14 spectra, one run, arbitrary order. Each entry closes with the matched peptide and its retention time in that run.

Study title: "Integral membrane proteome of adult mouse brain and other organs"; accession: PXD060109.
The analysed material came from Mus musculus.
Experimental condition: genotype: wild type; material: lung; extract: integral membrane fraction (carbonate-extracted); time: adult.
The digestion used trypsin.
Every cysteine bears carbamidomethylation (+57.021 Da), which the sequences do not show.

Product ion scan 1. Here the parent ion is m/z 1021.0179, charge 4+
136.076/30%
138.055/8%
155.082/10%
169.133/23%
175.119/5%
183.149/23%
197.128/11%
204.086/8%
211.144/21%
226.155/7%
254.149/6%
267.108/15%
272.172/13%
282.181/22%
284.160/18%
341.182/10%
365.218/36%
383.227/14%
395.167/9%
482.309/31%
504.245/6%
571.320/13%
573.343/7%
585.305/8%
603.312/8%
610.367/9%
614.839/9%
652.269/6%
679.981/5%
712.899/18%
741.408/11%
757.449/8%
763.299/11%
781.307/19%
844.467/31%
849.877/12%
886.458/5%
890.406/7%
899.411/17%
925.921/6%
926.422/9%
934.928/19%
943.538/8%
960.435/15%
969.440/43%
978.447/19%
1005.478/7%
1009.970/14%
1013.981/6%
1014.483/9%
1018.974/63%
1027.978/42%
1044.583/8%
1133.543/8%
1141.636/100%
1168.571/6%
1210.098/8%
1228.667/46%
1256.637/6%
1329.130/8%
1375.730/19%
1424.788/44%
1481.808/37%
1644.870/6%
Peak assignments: 1141.64 -> y10, 1018.97 -> b20-H2O^2, 1228.67 -> y11, 1424.79 -> y13, 969.44 -> b19-H2O^2, 1027.98 -> b20^2, 1481.81 -> y14, 844.47 -> y7, 482.31 -> y4, 136.08 -> Y immonium, 183.15 -> int(PI-CO), 169.13 -> int(VP-CO), 282.18 -> int(PIA), 211.14 -> int(PI), 781.31 -> b6, 934.93 -> b18^2, 978.45 -> b19^2, 284.16 -> int(SVP), 712.90 -> y13^2, 899.41 -> b17^2, 267.11 -> b2, 383.23 -> int(PIAT), 571.32 -> y10^2, 272.17 -> y2, 849.88 -> b16^2, 741.41 -> y14^2, 763.30 -> b6-H2O, 197.13 -> int(VP), 341.18 -> int(GPVS), 155.08 -> int(GP), 926.42 -> b18-NH3^2, 614.84 -> y11^2, 610.37 -> y5, 395.17 -> b3, 943.54 -> y8, 1044.58 -> y9, 1329.13 -> b26^2, 603.31 -> int(PIATYG), 890.41 -> b17-H2O^2, 652.27 -> b5, 254.15 -> int(GPV), 1644.87 -> y15, 925.92 -> b18-H2O^2, 1168.57 -> b23^2, 175.12 -> y1
Best hit: EHQEQEPELGGAHAANVASVPIATYGPVSPTVSFQPLPR
Confidence: very high, 99%
tR = 116.1 min

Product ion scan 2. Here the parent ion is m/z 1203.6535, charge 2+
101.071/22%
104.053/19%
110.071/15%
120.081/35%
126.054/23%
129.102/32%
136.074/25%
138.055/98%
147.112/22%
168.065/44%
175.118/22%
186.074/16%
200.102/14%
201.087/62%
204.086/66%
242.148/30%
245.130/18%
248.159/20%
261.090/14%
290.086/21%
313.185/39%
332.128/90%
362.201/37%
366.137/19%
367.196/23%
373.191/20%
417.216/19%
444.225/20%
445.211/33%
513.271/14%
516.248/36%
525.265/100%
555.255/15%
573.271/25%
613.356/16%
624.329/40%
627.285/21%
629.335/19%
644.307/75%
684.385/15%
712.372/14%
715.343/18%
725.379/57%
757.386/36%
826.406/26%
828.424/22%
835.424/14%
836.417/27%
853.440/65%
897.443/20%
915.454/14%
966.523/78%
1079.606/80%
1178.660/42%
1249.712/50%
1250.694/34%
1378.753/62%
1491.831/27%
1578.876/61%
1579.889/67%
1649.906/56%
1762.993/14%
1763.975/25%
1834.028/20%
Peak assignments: 525.27 -> y4, 332.13 -> b3, 1079.61 -> y9, 966.52 -> y8, 644.31 -> b6, 1579.89 -> y14 13C, 853.44 -> y7, 1378.75 -> y12, 201.09 -> b2, 1578.88 -> y14, 725.38 -> y6, 1649.91 -> y15, 1249.71 -> y11, 1178.66 -> y10, 624.33 -> y5, 313.19 -> int(LQA), 362.20 -> y3, 757.39 -> b7, 445.21 -> b4, 129.10 -> y1-H2O, 242.15 -> int(LQ), 836.42 -> y7-NH3, 1491.83 -> y13, 573.27 -> b5, 136.07 -> Y immonium, 147.11 -> y1, 101.07 -> Q immonium, 828.42 -> b8, 627.29 -> b6-NH3, 373.19 -> int(MLQ), 444.23 -> int(MLQA), 897.44 -> b9-H2O, 1834.03 -> y17, 248.16 -> y2, 417.22 -> a4, 104.05 -> M immonium, 245.13 -> int(ML), 555.26 -> b5-H2O, 915.45 -> b9, 1762.99 -> y16, 200.10 -> int(QA), 261.09 -> int(EM), 835.42 -> y7-H2O
Best hit: AEMLQALASLEAVLLQTVYNTK
Confidence: very high, 99%
tR = 151.8 min

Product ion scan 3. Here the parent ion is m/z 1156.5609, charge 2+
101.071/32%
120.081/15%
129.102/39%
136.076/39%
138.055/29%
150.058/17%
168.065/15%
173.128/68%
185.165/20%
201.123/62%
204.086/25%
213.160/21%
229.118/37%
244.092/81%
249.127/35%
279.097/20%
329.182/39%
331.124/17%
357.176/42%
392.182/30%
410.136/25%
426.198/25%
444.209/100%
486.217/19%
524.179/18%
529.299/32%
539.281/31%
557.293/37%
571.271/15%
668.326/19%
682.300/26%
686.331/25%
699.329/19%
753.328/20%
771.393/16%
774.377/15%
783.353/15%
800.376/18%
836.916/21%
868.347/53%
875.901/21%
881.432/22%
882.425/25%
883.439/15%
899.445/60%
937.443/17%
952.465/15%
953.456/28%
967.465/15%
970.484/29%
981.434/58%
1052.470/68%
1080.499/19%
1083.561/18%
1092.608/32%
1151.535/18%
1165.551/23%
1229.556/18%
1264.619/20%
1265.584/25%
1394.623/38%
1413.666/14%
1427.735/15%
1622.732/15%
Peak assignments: 444.21 -> b4, 244.09 -> int(QD), 173.13 -> a2, 201.12 -> b2, 899.45 -> b8, 357.18 -> int(IQD), 136.08 -> Y immonium, 329.18 -> b3, 229.12 -> int(DI), 557.29 -> b5, 249.13 -> y2, 529.30 -> a5, 101.07 -> Q immonium, 539.28 -> b5-H2O, 392.18 -> int(YDL), 970.48 -> b9, 953.46 -> b9-NH3, 686.33 -> b6, 882.43 -> b8-NH3, 426.20 -> b4-H2O, 410.14 -> int(MYD), 881.43 -> b8-H2O, 836.92 -> b15^2, 213.16 -> int(LV), 753.33 -> y6-H2O, 279.10 -> int(YD), 185.17 -> int(LV-CO), 486.22 -> int(QDIE), 668.33 -> b6-H2O, 1229.56 -> y10, 524.18 -> int(NMYD), 800.38 -> b7, 1083.56 -> b10, 150.06 -> y1, 331.12 -> int(SEN), 771.39 -> b14^2, 1427.74 -> b13, 952.47 -> b9-H2O, 783.35 -> b7-NH3, 1413.67 -> y12
Best hit: SIQDIENVALKSENMYDLVM
Confidence: very high, 99%
tR = 138.5 min

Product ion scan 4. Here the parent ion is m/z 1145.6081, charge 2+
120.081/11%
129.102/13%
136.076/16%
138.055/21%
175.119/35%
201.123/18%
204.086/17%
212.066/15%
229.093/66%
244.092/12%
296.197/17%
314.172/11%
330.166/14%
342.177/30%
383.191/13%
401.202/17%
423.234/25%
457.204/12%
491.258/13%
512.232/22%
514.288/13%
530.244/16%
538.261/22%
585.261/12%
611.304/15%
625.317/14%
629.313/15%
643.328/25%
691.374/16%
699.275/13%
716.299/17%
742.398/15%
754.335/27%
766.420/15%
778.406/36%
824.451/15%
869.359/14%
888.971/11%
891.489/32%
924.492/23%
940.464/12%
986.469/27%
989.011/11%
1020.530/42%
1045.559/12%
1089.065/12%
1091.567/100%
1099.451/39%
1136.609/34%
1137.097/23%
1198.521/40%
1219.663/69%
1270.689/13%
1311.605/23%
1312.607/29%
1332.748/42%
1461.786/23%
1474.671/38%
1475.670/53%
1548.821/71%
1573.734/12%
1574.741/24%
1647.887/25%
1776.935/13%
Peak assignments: 1091.57 -> y10, 1548.82 -> y14, 1219.66 -> y11, 1332.75 -> y12, 1020.53 -> y9, 778.41 -> y7, 175.12 -> y1, 1136.61 -> precursor-H2O^2, 891.49 -> y8, 1647.89 -> y15, 643.33 -> b6, 924.49 -> y17^2, 1137.10 -> precursor-NH3^2, 1461.79 -> y13, 201.12 -> b2, 296.20 -> b3-H2O, 401.20 -> int(SLEA), 691.37 -> y6, 824.45 -> y15^2, 742.40 -> b7, 625.32 -> b6-H2O, 330.17 -> int(SLE), 1270.69 -> b12, 491.26 -> y4, 514.29 -> b5, 1776.94 -> y16, 1089.07 -> y20^2, 940.46 -> b9-H2O, 1045.56 -> y19^2, 314.17 -> int(LEA), 888.97 -> y16^2, 989.01 -> y18^2
Best hit: LSLEAEVSELKAELSSLQTSR
Confidence: very high, 99%
Further peaks fit a co-eluting peptide: NNIDQMVYIVTEDTDDFTR/2 at m/z 1145.02, with 229.09 -> b2, 342.18 -> b3, 423.23 -> y3, 457.20 -> b4, 538.26 -> y4, 585.26 -> b5, 716.30 -> b6, 754.34 -> y6, 869.36 -> y7, 1099.45 -> y9, 1198.52 -> y10, 1311.61 -> y11, 1474.67 -> y12, 1573.73 -> y13
tR = 137.5 min

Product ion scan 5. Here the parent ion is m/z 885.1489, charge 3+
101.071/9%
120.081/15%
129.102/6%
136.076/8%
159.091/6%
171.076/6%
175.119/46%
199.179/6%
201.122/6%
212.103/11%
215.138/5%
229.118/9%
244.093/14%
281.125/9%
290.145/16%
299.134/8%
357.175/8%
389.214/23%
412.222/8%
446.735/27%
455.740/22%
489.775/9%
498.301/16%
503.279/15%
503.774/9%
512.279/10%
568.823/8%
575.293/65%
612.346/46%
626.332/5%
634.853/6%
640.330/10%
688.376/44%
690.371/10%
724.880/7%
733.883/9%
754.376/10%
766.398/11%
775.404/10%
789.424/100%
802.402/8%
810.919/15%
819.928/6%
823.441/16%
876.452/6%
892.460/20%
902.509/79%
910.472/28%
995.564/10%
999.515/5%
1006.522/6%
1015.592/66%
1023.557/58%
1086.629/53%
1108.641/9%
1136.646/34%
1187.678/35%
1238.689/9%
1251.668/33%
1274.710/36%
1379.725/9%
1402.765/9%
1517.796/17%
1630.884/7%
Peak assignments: 789.42 -> y6, 902.51 -> y7, 1015.59 -> y8, 575.29 -> y4, 1023.56 -> b9, 1086.63 -> y9, 612.35 -> b5, 175.12 -> y1, 688.38 -> y5, 1274.71 -> y11, 1187.68 -> y10, 1136.65 -> b10, 1251.67 -> b11, 910.47 -> b8, 446.74 -> b8-H2O^2, 389.21 -> y3, 455.74 -> b8^2, 892.46 -> b8-H2O, 1517.80 -> y13, 498.30 -> b4, 290.15 -> y2, 823.44 -> b7, 810.92 -> b15-H2O^2, 503.28 -> b9-H2O^2, 244.09 -> int(EN), 212.10 -> int(NP), 512.28 -> b9^2, 690.37 -> b12^2, 995.56 -> a9, 775.40 -> b14-H2O^2, 640.33 -> int(PNSLLD), 1379.73 -> b12, 101.07 -> Q immonium, 229.12 -> int(VE), 1402.77 -> y12, 281.13 -> int(PNS-H2O), 503.77 -> b9-NH3^2, 1108.64 -> a10, 733.88 -> b13^2, 299.13 -> int(PNS), 357.18 -> int(LDQ), 412.22 -> b7^2, 568.82 -> b10^2, 724.88 -> b13-H2O^2, 1630.88 -> y14, 819.93 -> b15^2, 1006.52 -> b9-NH3, 201.12 -> int(SL), 159.09 -> W immonium, 215.14 -> int(LT), 626.33 -> b11^2
Best hit: IRVENPNSLLDQSTALLTLWVDR
Confidence: very high, 99%
tR = 140.7 min

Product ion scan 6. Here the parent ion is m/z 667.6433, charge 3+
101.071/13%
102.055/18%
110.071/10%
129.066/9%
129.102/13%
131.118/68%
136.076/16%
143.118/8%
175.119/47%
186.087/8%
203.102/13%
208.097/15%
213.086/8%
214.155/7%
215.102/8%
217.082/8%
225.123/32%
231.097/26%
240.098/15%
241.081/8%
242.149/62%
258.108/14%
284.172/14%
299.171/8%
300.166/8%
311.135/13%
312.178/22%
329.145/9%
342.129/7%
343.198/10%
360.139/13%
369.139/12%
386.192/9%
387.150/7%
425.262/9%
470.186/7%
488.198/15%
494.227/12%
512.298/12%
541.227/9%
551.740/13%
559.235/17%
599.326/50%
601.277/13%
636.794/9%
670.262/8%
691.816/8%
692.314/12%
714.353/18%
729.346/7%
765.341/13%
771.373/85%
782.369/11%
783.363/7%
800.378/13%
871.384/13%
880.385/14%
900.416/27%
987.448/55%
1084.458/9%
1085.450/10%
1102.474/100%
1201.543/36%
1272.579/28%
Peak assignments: 1102.47 -> y10, 771.37 -> y7, 242.15 -> b2, 987.45 -> y9, 599.33 -> y5, 175.12 -> y1, 1201.54 -> y11, 225.12 -> b2-NH3, 1272.58 -> y12, 900.42 -> y8, 231.10 -> int(TE), 312.18 -> y2, 102.06 -> E immonium, 714.35 -> y6, 240.10 -> int(EQ-H2O), 488.20 -> int(QTEE), 258.11 -> int(EQ), 880.39 -> y16^2, 360.14 -> int(TEE), 311.14 -> int(EQA-H2O), 203.10 -> int(TE-CO), 551.74 -> y10^2, 601.28 -> b5, 871.38 -> y16-H2O^2, 765.34 -> y14^2, 800.38 -> b7, 101.07 -> Q immonium, 369.14 -> int(EEQ-H2O), 692.31 -> y13-NH3^2, 494.23 -> y9^2, 512.30 -> y4, 782.37 -> b7-H2O, 110.07 -> H immonium, 343.20 -> b3, 1085.45 -> y10-NH3, 636.79 -> y12^2, 386.19 -> y7^2, 329.15 -> int(EQA), 425.26 -> y3, 213.09 -> int(TE-H2O), 299.17 -> int(QAV), 691.82 -> y13-H2O^2, 300.17 -> y5^2, 215.10 -> int(VD), 217.08 -> int(SE), 387.15 -> int(EEQ), 214.16 -> a2, 729.35 -> b6, 342.13 -> int(TEE-H2O)
Best hit: LQTEEQAVDSEGDSSLHR
Confidence: very high, 99%
tR = 54.5 min

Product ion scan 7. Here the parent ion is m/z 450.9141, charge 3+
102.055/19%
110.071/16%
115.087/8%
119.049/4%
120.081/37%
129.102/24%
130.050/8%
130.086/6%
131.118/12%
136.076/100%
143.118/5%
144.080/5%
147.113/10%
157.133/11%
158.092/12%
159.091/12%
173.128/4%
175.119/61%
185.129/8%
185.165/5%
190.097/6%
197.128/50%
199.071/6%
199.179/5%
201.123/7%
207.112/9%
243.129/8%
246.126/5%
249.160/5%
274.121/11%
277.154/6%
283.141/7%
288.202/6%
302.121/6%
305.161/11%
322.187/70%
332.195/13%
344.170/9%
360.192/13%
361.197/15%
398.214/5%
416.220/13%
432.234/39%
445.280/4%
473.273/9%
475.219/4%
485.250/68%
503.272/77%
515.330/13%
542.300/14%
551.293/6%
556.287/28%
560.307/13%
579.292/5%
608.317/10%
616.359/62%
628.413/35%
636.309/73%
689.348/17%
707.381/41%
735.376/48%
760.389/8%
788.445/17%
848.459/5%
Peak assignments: 136.08 -> Y immonium, 503.27 -> y4, 636.31 -> b6, 616.36 -> y5, 175.12 -> y1, 735.38 -> b7, 707.38 -> a7, 432.23 -> y3, 361.20 -> y2, 416.22 -> b4, 159.09 -> W immonium, 158.09 -> b3^2, 157.13 -> int(LA-CO), 608.32 -> a6, 344.17 -> y2-NH3, 185.13 -> int(LA), 551.29 -> a5, 848.46 -> b8, 579.29 -> b5, 398.21 -> b4-H2O
Best hit: RTGTYGVLAAWR
Confidence: very high, 99%
tR = 83.7 min

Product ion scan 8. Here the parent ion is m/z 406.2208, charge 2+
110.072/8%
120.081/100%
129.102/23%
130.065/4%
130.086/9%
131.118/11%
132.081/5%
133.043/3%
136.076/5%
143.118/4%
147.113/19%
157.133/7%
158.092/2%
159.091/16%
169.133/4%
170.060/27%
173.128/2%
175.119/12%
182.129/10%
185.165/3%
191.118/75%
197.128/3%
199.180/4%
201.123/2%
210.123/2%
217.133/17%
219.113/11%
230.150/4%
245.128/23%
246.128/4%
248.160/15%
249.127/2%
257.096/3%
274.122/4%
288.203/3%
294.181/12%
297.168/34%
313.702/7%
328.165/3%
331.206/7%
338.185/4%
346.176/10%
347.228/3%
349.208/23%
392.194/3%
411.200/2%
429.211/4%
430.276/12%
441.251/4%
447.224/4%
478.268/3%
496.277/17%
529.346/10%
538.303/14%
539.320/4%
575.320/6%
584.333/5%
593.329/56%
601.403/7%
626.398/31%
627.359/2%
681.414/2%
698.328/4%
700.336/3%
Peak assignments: 120.08 -> F immonium, 191.12 -> a2, 593.33 -> y5, 297.17 -> y5^2, 349.21 -> y3, 129.10 -> y1-H2O, 245.13 -> int(FP), 147.11 -> y1, 217.13 -> int(FP-CO), 496.28 -> y4, 248.16 -> y2, 219.11 -> b2, 346.18 -> int(PFT), 130.09 -> y1-NH3, 575.32 -> y5-H2O, 447.22 -> int(PFTT), 230.15 -> y2-H2O, 478.27 -> y4-H2O, 328.17 -> int(PFT-H2O), 392.19 -> int(FPF)
Best hit: AFPFTTK
Confidence: very high, 99%
Further peaks fit a co-eluting peptide: WPVVGVR/2 at m/z 406.74, with 175.12 -> y1, 331.21 -> y3, 430.28 -> y4, 529.35 -> y5, 626.40 -> y6
tR = 78.5 min

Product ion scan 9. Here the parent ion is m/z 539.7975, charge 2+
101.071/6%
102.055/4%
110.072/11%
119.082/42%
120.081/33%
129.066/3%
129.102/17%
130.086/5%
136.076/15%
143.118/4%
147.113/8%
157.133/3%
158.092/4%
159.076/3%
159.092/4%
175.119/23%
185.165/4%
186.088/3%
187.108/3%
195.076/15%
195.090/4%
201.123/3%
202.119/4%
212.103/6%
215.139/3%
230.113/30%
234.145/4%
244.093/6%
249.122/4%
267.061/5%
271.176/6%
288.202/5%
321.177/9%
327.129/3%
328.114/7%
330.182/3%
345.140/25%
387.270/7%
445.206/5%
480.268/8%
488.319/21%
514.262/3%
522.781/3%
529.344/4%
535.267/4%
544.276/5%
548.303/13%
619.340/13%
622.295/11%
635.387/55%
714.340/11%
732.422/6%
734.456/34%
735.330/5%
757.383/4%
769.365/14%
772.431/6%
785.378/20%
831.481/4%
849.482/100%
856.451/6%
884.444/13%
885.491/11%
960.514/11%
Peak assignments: 849.48 -> y7, 635.39 -> y5, 734.46 -> y6, 120.08 -> F immonium, 230.11 -> b2, 345.14 -> b3, 175.12 -> y1, 488.32 -> y4, 960.51 -> y8-NH3, 480.27 -> y8-H2O^2, 328.11 -> b3-NH3, 387.27 -> y3, 244.09 -> int(QD), 101.07 -> Q immonium, 271.18 -> y2-NH3, 212.10 -> b2-H2O, 288.20 -> y2, 158.09 -> y1-NH3, 249.12 -> int(FT), 202.12 -> a2, 327.13 -> b3-H2O, 201.12 -> int(TV)
Best hit: TQDVFTVIR
Confidence: very high, 99%
tR = 87.3 min

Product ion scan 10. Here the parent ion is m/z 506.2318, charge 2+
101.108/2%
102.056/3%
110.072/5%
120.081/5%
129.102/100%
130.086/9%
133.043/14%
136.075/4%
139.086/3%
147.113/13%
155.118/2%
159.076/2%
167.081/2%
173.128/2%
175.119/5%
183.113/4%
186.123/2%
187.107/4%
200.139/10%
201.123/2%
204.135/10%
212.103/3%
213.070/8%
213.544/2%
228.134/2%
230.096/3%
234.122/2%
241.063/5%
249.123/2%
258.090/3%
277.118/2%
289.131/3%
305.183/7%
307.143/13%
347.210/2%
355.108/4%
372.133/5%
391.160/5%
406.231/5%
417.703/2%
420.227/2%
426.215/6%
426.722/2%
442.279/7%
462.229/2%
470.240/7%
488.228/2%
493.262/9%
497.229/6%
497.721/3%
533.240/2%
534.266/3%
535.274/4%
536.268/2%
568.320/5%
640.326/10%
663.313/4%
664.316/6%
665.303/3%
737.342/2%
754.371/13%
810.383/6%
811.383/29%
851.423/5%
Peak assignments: 129.10 -> y1-H2O, 133.04 -> a1, 147.11 -> y1, 754.37 -> y7, 204.14 -> y2, 640.33 -> y6, 493.26 -> y5, 130.09 -> y1-NH3, 305.18 -> y3, 426.22 -> y8^2, 497.23 -> precursor-H2O^2, 120.08 -> F immonium, 851.42 -> y8, 372.13 -> b3, 406.23 -> y4, 355.11 -> b3-NH3, 187.11 -> y2-NH3, 258.09 -> b2, 230.10 -> a2, 497.72 -> precursor-NH3^2, 417.70 -> y8-NH3^2, 737.34 -> y7-NH3, 101.11 -> K immonium, 186.12 -> y2-H2O
Best hit: CPNFSTTGK
Confidence: very high, 99%
tR = 37.8 min

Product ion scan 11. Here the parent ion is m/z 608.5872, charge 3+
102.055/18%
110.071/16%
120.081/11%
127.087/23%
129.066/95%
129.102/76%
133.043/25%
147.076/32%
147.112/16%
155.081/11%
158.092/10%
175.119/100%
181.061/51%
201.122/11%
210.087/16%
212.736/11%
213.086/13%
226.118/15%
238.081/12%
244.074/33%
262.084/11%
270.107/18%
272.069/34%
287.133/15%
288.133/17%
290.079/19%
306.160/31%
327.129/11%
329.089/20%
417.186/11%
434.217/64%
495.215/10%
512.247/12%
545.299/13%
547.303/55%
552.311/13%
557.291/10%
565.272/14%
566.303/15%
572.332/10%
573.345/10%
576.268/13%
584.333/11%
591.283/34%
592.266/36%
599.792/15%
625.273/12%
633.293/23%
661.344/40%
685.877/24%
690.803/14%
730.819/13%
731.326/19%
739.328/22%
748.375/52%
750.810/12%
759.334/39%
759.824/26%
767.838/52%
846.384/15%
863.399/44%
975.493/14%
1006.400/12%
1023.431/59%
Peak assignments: 175.12 -> y1, 434.22 -> y3, 1023.43 -> y8, 547.30 -> y4, 748.38 -> y6, 767.84 -> y13^2, 863.40 -> y7, 661.34 -> y5, 759.33 -> y13-NH3^2, 272.07 -> b2-H2O, 306.16 -> y2, 133.04 -> C(cam) immonium, 127.09 -> int(GP-CO), 633.29 -> y10^2, 739.33 -> y12^2, 329.09 -> b3-H2O, 731.33 -> y12-NH3^2 13C, 290.08 -> b2, 102.06 -> a1, 270.11 -> int(GPD), 846.38 -> y7-NH3, 690.80 -> y11^2, 576.27 -> y9^2, 730.82 -> y12-NH3^2, 213.09 -> int(PD), 1006.40 -> y8-NH3, 155.08 -> int(GP), 417.19 -> y3-NH3, 327.13 -> int(PDN), 262.08 -> a2, 158.09 -> y1-NH3
Best hit: ECGPDNKCDSNLQMR
Confidence: very high, 99%
tR = 42.9 min

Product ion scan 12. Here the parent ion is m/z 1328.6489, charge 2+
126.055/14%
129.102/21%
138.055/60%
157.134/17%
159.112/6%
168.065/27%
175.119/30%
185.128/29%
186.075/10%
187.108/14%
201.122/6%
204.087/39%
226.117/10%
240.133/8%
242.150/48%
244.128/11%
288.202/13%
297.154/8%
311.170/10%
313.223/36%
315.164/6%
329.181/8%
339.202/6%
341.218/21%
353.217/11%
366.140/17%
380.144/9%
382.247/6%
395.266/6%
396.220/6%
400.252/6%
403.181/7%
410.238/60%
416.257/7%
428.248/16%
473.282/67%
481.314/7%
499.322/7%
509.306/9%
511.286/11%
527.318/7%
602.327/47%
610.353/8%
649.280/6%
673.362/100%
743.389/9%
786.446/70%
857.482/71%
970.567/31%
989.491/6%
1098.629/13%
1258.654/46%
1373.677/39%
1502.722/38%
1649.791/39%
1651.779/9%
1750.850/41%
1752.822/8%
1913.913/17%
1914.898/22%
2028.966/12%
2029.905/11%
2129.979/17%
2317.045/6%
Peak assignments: 673.36 -> y6, 857.48 -> y8, 786.45 -> y7, 473.28 -> y4, 410.24 -> b5-H2O, 242.15 -> b3, 602.33 -> y5, 1258.65 -> y11, 1750.85 -> y15, 1649.79 -> y14, 1373.68 -> y12, 1502.72 -> y13, 313.22 -> a4, 970.57 -> y9, 175.12 -> y1, 185.13 -> b2, 341.22 -> b4, 157.13 -> a2, 2129.98 -> y18, 1913.91 -> y16, 428.25 -> b5, 187.11 -> int(VS), 288.20 -> y2, 1098.63 -> y10, 244.13 -> int(GVS), 226.12 -> int(GVS-H2O), 509.31 -> b6-H2O, 380.14 -> int(TDY), 743.39 -> b8, 610.35 -> b7-H2O, 416.26 -> y3, 499.32 -> a6, 527.32 -> b6, 403.18 -> int(SVTD), 201.12 -> int(VT), 400.25 -> a5, 159.11 -> int(VS-CO), 989.49 -> b10-H2O
Best hit: ALGVSVTDYTFEDCQLALAEGQLR
Confidence: very high, 99%
tR = 131.4 min

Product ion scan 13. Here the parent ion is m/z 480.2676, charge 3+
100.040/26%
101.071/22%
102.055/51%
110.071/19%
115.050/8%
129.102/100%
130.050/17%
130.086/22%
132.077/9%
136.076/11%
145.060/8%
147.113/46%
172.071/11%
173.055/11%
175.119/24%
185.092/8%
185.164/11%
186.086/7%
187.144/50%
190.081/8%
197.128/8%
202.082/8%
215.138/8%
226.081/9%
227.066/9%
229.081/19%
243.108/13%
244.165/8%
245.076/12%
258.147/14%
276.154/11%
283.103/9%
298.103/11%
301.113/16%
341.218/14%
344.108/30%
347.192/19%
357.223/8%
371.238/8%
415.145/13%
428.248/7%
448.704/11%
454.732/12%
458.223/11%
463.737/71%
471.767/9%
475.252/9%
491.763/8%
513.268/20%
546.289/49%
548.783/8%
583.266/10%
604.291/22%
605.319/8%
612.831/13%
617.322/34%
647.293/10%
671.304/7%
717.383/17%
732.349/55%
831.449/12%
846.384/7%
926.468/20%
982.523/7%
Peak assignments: 129.10 -> y1-H2O, 102.06 -> E immonium, 187.14 -> a2, 147.11 -> y1, 130.09 -> y1-NH3, 341.22 -> y3, 612.83 -> y11^2, 197.13 -> b2-H2O, 548.78 -> y10^2, 491.76 -> y9^2, 244.17 -> y2, 215.14 -> b2, 428.25 -> y4, 982.52 -> y9
Best hit: TIKNPEEAKSPPK
Confidence: very high, 99%
tR = 26.3 min

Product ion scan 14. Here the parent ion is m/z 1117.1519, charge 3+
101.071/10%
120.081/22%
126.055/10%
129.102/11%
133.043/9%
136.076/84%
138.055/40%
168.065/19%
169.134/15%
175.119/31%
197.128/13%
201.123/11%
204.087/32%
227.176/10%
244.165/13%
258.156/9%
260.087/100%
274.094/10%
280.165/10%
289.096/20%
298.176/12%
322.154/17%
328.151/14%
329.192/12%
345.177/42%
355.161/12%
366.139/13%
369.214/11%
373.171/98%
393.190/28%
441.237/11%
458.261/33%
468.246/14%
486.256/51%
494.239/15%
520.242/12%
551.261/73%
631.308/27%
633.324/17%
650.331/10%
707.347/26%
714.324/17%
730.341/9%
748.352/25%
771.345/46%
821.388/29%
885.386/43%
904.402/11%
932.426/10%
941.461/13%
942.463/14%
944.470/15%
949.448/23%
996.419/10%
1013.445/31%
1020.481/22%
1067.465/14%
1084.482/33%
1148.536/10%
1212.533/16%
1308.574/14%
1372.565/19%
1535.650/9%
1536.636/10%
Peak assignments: 260.09 -> b3, 373.17 -> b4, 136.08 -> Y immonium, 551.26 -> y5, 486.26 -> b5, 771.35 -> y7, 885.39 -> y8, 345.18 -> a4, 458.26 -> a5, 1084.48 -> y10, 1013.45 -> y9, 175.12 -> y1, 821.39 -> y8-CH4SO, 393.19 -> y3, 631.31 -> int(PVTAFD), 707.35 -> y7-CH4SO, 748.35 -> b7, 949.45 -> y9-CH4SO, 1020.48 -> y10-CH4SO, 120.08 -> F immonium, 289.10 -> int(CQ), 1372.57 -> y12, 322.15 -> y2, 633.32 -> b6, 714.32 -> y6, 1212.53 -> y11, 944.47 -> b9, 494.24 -> y4, 169.13 -> int(PV-CO), 1308.57 -> y12-CH4SO, 468.25 -> b5-H2O, 1067.47 -> y10-NH3, 197.13 -> int(PV), 355.16 -> b4-H2O, 329.19 -> y3-CH4SO, 298.18 -> int(PVT), 201.12 -> int(VT), 369.21 -> int(PVTA), 101.07 -> Q immonium, 1148.54 -> y11-CH4SO, 227.18 -> int(LI), 280.17 -> int(PVT-H2O), 996.42 -> y9-NH3, 133.04 -> C(cam) immonium, 730.34 -> b7-H2O, 258.16 -> y2-CH4SO
Best hit: SGDLIFDPVTAFDSGEYYCQAQNGYGTAM[+15.9949]R
Confidence: very high, 99%
tR = 135.1 min